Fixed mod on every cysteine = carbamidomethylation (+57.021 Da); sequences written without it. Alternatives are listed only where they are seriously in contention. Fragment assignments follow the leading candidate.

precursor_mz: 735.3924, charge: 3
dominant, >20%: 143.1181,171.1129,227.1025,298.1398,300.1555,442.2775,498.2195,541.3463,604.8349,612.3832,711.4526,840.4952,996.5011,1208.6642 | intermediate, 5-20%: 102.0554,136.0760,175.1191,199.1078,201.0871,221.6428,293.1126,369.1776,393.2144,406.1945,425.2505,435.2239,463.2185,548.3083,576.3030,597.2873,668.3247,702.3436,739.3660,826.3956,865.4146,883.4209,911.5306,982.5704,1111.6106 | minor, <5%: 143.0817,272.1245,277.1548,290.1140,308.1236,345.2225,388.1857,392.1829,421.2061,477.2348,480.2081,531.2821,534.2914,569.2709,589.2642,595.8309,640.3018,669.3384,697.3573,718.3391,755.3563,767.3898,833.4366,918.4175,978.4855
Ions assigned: 175.12: y1, 345.22: y3, 442.28: y4, 221.64: y4++, 541.35: y5, 612.38: y6, 711.45: y7, 840.50: y8, 911.53: y9, 982.57: y10, 1111.61: y11, 1208.66: y12, 604.83: y12++, 171.11: b2, 300.16: b3, 463.22: b4, 576.30: b5, 739.37: b6, 826.40: b7, 883.42: b8, 996.50: b9, 425.25: y4-NH3, 595.83: y12-H2O++, 865.41: b8-H2O, 978.49: b9-H2O, 143.12: a2, 435.22: a4, 548.31: a5, 143.08: int(AA), 199.11: int(PE-CO), 201.09: int(EA), 227.10: int(PE), 272.12: int(EAA), 277.15: int(YL), 290.11: int(YSG-H2O), 293.11: int(EY), 298.14: int(PEA), 308.12: int(YSG), 369.18: int(PEAA), 388.19: int(EYL-H2O), 392.18: int(VEY), 406.19: int(EYL), 421.21: int(LYSG), 498.22: int(PEAAE), 597.29: int(PEAAEV), 102.06: immonium E, 136.08: immonium Y
Best match: AVEYLYSGIPEAAEVAVPVAR
Assignment confidence: 99%
Modifications: none
Elemental formula: C101H158N24O31
Calculated monoisotopic mass: 2203.1525 Da
Share of listed intensity explained: 92%
Neutral mass: 2203.155 Da
Residues whose order the peaks leave open: A1-V2, V19-A20

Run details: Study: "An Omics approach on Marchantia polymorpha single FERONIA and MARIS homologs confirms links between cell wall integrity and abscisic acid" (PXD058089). Sample from Marchantia polymorpha. Sample conditions: run type: fraction series; material: thallus with rhizoids; pooled conditions: Tak-1, Tak-2, Mpfer-1, Mpmri-1; extract: strong cation exchange fractionation; fraction: SCX fraction 6. Protease for the digest: trypsin. The peptide ions were fragmented by HCD; the mass spectrometer was Q Exactive Plus.